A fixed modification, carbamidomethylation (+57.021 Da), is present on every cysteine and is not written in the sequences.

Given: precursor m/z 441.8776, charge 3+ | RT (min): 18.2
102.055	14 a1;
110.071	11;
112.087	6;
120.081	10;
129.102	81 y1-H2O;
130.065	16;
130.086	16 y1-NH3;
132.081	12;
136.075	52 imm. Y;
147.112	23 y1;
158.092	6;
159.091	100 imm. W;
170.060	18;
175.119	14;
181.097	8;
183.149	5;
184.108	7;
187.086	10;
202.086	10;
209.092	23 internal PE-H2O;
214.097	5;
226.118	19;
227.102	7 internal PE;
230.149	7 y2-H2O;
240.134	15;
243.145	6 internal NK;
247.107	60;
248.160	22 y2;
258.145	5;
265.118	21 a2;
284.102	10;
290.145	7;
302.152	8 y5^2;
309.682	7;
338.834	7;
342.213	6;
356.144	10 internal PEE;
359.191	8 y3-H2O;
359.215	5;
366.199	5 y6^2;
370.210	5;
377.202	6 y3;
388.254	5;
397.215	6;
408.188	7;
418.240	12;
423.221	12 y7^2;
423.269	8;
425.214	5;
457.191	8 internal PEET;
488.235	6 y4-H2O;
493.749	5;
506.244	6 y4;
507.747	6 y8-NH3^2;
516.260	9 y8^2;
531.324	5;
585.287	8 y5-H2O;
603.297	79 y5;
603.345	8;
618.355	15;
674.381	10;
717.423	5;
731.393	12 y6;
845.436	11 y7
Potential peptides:
1. EYWNKPEETK | firm
PTMs: none; Precursor mass error: -2.5 ppm; Cleavages seen: 8 of 9; Protein match: Malonate--CoA ligase ACSF3, mitochondrial (ACSF3, Q4G176); Protein's organism: Homo sapiens

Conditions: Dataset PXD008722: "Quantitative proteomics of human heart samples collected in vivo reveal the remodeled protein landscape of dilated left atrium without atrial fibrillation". Sample: Homo sapiens. Experimental condition: material: right atrium biopsy; clinical group: mitral valve regurgitation; fraction: 2. The protease used was trypsin. The measurements used Q Exactive as the mass spectrometer and HCD for fragmentation.